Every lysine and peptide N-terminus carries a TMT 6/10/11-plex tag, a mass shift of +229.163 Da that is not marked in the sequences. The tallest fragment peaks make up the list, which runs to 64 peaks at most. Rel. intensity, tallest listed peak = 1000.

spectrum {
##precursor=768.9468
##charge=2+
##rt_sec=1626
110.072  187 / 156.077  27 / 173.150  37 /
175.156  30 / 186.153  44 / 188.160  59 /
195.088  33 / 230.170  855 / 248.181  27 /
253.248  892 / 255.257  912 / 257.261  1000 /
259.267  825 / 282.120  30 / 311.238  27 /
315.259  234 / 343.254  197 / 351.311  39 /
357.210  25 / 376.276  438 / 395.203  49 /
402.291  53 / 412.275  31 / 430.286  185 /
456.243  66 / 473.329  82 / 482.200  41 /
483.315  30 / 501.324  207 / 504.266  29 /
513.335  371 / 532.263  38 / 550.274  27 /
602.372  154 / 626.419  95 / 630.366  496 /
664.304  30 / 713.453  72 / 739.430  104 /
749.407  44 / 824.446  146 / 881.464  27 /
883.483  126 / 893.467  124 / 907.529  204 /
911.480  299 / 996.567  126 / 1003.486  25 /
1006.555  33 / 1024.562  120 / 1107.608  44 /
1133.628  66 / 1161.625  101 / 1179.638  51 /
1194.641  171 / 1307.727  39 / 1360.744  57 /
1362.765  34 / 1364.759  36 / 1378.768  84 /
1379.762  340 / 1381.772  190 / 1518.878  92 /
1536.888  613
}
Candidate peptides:
1) LSAEHGSLHK, 0.99
Molecular formula: C62[13C]8H115N17[15N]2O19; Calculated mass: 1535.8826 Da; Precursor mass error: -2.3 ppm; Explained intensity: 54%; Neutral mass: 1535.879 Da; Order taken from the database: H5-G6
Ions assigned:
230.170  cleaved tag
1536.888  p
630.366  b4
376.276  y1
513.335  y2
911.480  b7
315.259  a1
501.324  b3
907.529  y6
343.254  b1
110.072  imm(H)
430.286  b2
1194.641  y9
602.372  a4
824.446  b6
883.483  a7
996.567  a8
893.467  b7-H2O
1024.562  b8
1161.625  b9
626.419  y3
473.329  a3
713.453  y4
1133.628  a9
456.243  b7^2
402.291  a2
395.203  int(HGSL)
749.407  b5-H2O
1107.608  y8
1006.555  b8-H2O
412.275  b2-H2O
483.315  b3-H2O
282.120  int(HGS)

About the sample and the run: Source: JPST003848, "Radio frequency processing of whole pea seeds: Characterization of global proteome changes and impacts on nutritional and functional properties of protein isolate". The biological source of the sample is Lathyrus oleraceus subsp. oleraceus. Digestion: trypsin. Instrument for these spectra: Q Exactive.